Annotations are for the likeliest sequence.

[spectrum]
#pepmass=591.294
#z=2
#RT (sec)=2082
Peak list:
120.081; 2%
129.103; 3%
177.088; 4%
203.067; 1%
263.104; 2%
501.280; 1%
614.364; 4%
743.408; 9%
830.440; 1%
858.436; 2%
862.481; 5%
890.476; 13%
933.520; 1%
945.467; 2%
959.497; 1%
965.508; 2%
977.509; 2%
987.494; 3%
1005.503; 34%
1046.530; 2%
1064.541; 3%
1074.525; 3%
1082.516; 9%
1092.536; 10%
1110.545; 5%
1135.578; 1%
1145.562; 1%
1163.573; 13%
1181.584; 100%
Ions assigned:
177.088: y2 +SA
965.508: y8
501.280: b4
614.364: b5 +I
743.408: b6 +E
890.476: b7 +F
1005.503: b8 +D
1092.536: b9 +S
987.494: b8-18
1074.525: b9-18
862.481: a7
977.509: a8
1064.541: a9
1181.584: parent
120.081: imm. F
Top hit: SERKIEFDSA
Reliability: confident, 99%
Alternatives: none
PTMs: none; Elemental formula: C50H80N14O19; Calculated mass: 1180.5724 Da; Share of listed intensity explained: 81%; Backbone bonds with an ion: 7 of 9; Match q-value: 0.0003; Species: Homo sapiens; Neutral mass: 1180.573 Da

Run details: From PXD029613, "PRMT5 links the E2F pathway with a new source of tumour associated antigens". The sample was sourced from Homo sapiens. Sample details: strain: HCT116; material: colon cancer cells. Measurement was carried out with no protease digestion. Recorded on Orbitrap Fusion Lumos.